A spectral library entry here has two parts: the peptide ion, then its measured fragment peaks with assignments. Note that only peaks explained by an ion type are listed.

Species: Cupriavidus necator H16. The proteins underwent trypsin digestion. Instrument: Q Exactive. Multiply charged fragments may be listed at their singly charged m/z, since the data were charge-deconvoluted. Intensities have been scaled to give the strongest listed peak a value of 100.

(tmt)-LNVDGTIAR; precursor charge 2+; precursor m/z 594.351
112.0880	4	immonium R-17
157.1095	2	y1-18
157.1345	1	internal IA-28
158.0936	8	y1-17
175.1202	34	y1
185.1297	2	internal IA
186.1251	2	internal NV-28
214.1198	1	internal NV
229.1310	8	y2-17
230.1717	34	intact tag
246.1578	3	y2
315.2615	9	a1
342.2158	2	y3-17
343.2564	11	b1
359.2421	2	y3
429.3046	2	a2
457.3000	9	b2
499.3002	2	y5-18
517.3120	40	y5
528.3729	3	a3
556.3680	6	b3
585.3485	3	precursor-18^2
615.3126	1	y6-17
632.3391	3	y6
671.3951	19	b4
728.4159	8	b5
731.4074	2	y7
801.4727	5	a6
811.4560	6	b6-18
828.4185	1	y8-17
829.4653	18	b6
845.4493	10	y8
914.5539	2	a7
924.5357	1	b7-18
942.5494	5	b7
1013.5818	2	b8
1187.6996	100	precursor
P(correct): 99%

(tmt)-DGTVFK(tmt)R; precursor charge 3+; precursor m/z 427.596
112.0879	3	immonium R-17
120.0817	12	immonium F
158.0935	2	y1-17
175.1201	17	y1
230.1716	17	intact tag
340.2278	1	y3^2
345.1991	4	b1
402.2213	3	b2
475.2738	4	a3
485.2574	3	b3-18
503.2683	13	b3
515.3528	4	y2-17
574.3413	3	a4
602.3370	7	b4
662.4208	7	y3-17
749.4067	2	b5
919.5616	1	y6-17
936.5873	18	y6
1078.6720	5	a6
1106.6658	7	b6
1280.7795	100	precursor
P(correct): 99%